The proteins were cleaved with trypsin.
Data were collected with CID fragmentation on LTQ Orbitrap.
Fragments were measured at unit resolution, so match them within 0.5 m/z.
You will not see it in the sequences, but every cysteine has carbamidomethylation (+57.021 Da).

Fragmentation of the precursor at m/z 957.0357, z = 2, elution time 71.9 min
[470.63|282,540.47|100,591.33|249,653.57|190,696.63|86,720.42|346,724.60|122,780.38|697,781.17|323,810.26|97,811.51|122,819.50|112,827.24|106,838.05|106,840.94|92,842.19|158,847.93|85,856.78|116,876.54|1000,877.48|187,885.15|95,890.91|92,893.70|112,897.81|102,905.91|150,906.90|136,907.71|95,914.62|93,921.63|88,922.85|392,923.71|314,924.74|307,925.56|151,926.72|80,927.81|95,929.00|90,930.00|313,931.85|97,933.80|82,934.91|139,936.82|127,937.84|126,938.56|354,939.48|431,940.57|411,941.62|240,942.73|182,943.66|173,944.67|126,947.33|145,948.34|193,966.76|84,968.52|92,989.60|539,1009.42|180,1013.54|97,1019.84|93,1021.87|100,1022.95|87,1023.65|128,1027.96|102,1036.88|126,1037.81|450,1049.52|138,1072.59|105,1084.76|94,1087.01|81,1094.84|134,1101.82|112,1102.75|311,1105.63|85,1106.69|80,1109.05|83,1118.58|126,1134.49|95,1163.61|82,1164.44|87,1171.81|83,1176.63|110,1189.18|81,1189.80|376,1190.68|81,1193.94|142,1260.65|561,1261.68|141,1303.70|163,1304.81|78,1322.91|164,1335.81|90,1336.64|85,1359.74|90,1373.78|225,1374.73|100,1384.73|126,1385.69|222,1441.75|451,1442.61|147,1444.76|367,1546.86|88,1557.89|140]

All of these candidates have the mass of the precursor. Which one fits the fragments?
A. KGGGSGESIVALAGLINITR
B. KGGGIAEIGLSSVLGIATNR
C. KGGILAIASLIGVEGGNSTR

The answer is KGGILAIASLIGVEGGNSTR, option C.

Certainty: good, 90%
Matched peaks:
591.33 y6
720.42 y7
819.50 y8
876.54 y9
989.60 y10
1102.75 y11
1189.80 y12
1260.65 y13
1373.78 y14
1444.76 y15
1557.89 y16
540.47 b6
653.57 b7
724.60 b8
811.51 b9
1037.81 b11
1094.84 b12
1193.94 b13
1322.91 b14
1019.84 b11-H2O
696.63 a8
948.34 precursor-H2O^2+
877.48 y9 13C
1190.68 y12 13C
1261.68 y13 13C
1374.73 y14 13C